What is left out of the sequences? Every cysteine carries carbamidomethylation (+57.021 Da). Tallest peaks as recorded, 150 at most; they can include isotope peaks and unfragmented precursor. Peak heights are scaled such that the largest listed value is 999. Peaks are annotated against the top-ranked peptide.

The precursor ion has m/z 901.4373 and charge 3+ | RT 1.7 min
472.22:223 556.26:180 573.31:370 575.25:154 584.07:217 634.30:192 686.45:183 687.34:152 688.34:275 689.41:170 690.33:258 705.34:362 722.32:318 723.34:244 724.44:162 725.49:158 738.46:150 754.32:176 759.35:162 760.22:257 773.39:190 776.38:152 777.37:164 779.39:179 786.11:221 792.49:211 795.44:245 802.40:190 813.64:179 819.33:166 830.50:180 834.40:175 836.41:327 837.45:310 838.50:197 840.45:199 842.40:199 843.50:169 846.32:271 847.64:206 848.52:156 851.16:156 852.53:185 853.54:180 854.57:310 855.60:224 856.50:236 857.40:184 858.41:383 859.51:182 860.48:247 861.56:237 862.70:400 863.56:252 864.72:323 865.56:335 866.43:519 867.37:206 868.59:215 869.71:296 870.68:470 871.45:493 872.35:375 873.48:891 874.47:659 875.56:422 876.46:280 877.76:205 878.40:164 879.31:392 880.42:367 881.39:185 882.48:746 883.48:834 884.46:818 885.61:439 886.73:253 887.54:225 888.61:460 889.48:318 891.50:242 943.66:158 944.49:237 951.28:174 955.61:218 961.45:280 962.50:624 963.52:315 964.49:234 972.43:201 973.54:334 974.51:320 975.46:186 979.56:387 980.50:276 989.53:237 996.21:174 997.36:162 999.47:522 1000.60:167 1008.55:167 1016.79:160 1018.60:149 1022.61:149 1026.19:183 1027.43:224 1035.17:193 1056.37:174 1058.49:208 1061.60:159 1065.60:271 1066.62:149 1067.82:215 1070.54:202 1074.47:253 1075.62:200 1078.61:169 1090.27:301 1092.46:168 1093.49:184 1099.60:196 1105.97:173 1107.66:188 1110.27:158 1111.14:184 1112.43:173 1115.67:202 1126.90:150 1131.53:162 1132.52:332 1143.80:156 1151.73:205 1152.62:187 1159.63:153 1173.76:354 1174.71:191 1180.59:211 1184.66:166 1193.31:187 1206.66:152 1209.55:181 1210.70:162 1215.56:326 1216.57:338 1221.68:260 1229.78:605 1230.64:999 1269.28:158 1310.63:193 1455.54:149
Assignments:
962.50: b10
999.47: y18++
870.68: b17++ or y15++
573.31: y5
705.34: b7 or b14++
1173.76: b22++
1216.57: y22++
1132.52: b12
1065.60: b20++
891.50: b9
472.22: y4
786.11: y13++
792.49: b8
1070.54: y20++
842.40: y14++
1035.17: y19++
634.30: b6
1092.46: y9
Top hit: SALQYAASVAGLM(diox)ITTECMVTDLPK
Estimated probability: 85%
PTMs: dioxidation on M13
Elemental formula: C115H192N28O40S3
Monoisotopic mass: 2701.3013 Da
Intensity explained: 14%
Bond coverage: 13 of 24
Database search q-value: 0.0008
Neutral mass: 2701.290 Da
Order taken from the database: S1-L3, Q4-Y5, M13-T16, E17-V20, L23-K25

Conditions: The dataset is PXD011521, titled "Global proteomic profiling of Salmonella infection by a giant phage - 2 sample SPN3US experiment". Protein digestion was performed with trypsin. The instrument in this experiment was LTQ Orbitrap Velos. Fragment tolerance: 0.5 m/z.